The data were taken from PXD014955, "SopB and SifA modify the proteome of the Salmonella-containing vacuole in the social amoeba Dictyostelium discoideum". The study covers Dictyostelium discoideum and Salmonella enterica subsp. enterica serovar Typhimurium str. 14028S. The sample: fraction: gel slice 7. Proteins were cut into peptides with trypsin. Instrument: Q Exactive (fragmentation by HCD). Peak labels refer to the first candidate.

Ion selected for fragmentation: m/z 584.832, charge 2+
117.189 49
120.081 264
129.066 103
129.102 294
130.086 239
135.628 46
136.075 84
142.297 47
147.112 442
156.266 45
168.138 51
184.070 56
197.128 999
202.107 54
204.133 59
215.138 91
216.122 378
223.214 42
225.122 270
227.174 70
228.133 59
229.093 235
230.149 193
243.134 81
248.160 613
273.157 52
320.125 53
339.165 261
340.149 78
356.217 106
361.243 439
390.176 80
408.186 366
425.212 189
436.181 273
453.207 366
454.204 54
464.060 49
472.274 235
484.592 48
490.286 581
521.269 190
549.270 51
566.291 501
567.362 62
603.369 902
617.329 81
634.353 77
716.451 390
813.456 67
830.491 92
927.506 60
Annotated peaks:
| m/z | ion |
|---|---|
| 147.112 | y1+ |
| 248.160 | y2+ |
| 361.243 | y3+ |
| 490.286 | y4+ |
| 603.369 | y5+ |
| 716.451 | y6+ |
| 830.491 | y7+ |
| 225.122 | b2+ |
| 339.165 | b3+ |
| 453.207 | b4+ |
| 566.291 | b5+ |
| 129.102 | y1-H2O+ |
| 130.086 | y1-NH3+ |
| 230.149 | y2-H2O+ |
| 472.274 | y4-H2O+ |
| 927.506 | y8-NH3+ |
| 436.181 | b4-NH3+ |
| 549.270 | b5-NH3+ |
| 197.128 | a2+ |
| 425.212 | a4+ |
| 215.138 | LT internal |
| 227.174 | LL internal |
| 228.133 | IN internal |
| 229.093 | NN internal |
| 243.134 | LE internal |
| 356.217 | LLE internal |
Best hit: (pyro)-QINNLLELTK
Match confidence: confident, 99%
Molecular formula: C52H89N13O17 | Matched intensity: 76% | Bond coverage: 8 of 9 | Protein match: 26S proteasome non-ATPase regulatory subunit 14 (psmD14, Q86IJ1)